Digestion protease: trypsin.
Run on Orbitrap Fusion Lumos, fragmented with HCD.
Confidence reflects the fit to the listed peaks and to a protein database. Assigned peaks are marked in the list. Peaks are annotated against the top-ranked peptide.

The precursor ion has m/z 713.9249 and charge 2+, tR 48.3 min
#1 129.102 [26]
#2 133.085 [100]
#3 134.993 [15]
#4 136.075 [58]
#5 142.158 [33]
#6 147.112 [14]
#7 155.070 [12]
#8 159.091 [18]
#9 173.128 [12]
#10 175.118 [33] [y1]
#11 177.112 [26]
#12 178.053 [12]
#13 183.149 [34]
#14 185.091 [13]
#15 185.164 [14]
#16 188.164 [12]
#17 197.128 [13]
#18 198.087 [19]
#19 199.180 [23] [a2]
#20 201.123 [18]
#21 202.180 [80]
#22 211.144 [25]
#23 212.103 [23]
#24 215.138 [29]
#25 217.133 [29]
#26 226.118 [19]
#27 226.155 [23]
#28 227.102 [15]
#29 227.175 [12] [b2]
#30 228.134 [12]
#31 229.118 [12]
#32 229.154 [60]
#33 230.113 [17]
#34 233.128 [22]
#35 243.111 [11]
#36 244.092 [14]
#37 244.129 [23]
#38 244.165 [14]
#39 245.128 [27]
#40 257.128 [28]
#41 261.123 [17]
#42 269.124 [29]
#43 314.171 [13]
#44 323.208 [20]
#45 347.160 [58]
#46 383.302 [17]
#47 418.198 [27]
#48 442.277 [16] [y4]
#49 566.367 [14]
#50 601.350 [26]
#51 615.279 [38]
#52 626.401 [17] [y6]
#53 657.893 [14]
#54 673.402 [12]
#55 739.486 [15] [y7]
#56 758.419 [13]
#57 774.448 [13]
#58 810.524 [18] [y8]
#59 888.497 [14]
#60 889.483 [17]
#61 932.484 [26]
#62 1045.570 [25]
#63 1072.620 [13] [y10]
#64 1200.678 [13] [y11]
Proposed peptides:
  LIQDFALALPGLR	probable, 90%
Modifications: none
Formula: C67H111N17O17
Monoisotopic mass: 1425.8344 Da
Share of listed intensity explained: 11%
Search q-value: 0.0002
Residues the ladder does not order: D4-F5, A8-L9, P10-L12